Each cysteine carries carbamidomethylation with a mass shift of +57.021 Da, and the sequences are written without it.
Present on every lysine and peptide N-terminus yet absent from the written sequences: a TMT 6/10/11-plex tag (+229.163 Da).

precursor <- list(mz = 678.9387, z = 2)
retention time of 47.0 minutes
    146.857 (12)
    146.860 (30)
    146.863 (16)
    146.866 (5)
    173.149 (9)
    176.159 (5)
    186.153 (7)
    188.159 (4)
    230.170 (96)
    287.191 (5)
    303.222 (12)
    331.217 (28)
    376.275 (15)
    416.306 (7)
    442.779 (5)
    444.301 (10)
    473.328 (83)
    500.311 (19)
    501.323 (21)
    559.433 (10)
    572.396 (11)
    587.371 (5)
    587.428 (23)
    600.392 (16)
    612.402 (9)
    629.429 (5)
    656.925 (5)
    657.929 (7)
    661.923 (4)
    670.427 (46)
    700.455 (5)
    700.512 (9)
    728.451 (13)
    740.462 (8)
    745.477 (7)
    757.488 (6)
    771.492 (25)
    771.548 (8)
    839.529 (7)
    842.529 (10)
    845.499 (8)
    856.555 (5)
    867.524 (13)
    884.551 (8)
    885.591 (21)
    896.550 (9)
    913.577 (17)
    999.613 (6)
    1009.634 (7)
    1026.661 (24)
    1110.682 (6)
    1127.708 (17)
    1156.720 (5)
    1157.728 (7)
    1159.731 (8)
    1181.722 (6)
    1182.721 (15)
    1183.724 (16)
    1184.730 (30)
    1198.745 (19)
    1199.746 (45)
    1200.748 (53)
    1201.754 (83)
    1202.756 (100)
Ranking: {"TLGVQRPK": "99%"}
Chemical formula: C55[13C]8H111N15[15N]2O15 | Protein match: Myb-binding protein 1A (MYBBP1A, Q9BQG0) | Observed mass: 1355.863 Da
Fragment assignments:
y1 376.275
y2 473.328
y3 629.429
y4 757.488
y5 856.555
y6 913.577
y7 1026.661
b1 331.217
b2 444.301
b3 501.323
b4 600.392
b5 728.451
b6 884.551
b6(2+) 442.779
y3-17 612.402
y4-17 740.462
y5-17 839.529
y6-17 896.550
y7-17 1009.634
b6-17 867.524
a1 303.222
a2 416.306
a4 572.396
a5 700.455
prec-17(2+) 670.427
whole tag 230.170

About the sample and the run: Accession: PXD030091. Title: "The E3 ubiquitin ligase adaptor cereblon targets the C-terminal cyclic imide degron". The study covers Homo sapiens and Bos taurus. Conditions of this sample: strain: MM.1S; material: cells. The peptides result from digestion with trypsin. The instrument in this experiment was Orbitrap Fusion Lumos; ions were fragmented by HCD.